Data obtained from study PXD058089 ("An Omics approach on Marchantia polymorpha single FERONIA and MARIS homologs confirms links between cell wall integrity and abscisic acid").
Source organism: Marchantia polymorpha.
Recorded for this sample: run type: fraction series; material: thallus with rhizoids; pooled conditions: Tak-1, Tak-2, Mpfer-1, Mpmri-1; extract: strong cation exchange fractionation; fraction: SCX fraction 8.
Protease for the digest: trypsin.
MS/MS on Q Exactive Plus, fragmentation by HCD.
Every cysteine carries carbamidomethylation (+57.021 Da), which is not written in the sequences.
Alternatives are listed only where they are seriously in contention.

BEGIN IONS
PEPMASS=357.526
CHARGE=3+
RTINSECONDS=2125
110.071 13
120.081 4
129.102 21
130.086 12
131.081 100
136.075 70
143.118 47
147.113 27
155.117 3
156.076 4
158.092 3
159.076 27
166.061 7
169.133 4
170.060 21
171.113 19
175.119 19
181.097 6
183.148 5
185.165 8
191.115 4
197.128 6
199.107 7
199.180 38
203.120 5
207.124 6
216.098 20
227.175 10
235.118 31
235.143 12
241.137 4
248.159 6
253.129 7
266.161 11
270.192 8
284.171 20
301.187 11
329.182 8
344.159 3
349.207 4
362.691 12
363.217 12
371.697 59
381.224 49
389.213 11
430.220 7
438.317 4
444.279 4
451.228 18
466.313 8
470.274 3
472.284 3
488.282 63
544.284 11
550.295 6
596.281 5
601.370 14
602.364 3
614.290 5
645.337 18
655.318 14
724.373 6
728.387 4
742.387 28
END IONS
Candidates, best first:
  SAGLPTYPHK (prob. 0.99)
Mods: none; Molecular formula: C49H75N13O14; Intensity explained: 64%; Backbone bonds with an ion: 8 of 9; Protein match: Lysine--tRNA ligase (AXG93_1862s1350, A0A176W7Y4); Position in protein: 97-106; Protein's organism: Marchantia polymorpha
Explained peaks: 110.071: imm(H); 129.102: y1-H2O; 130.086: y1-NH3; 131.081: a2; 136.075: imm(Y); 143.118: int GL-CO; 147.113: y1; 159.076: b2; 171.113: int GL; 181.097: int PT-H2O; 191.115: y3^2+; 199.107: int PT; 207.124: int PH-CO; 216.098: b3; 235.118: int PH; 266.161: y2-H2O; 284.171: y2; 301.187: a4; 329.182: b4; 362.691: y6-H2O^2+; 371.697: y6^2+; 381.224: y3; 544.284: y4; 596.281: int PTYPH; 645.337: y5; 724.373: y6-H2O; 742.387: y6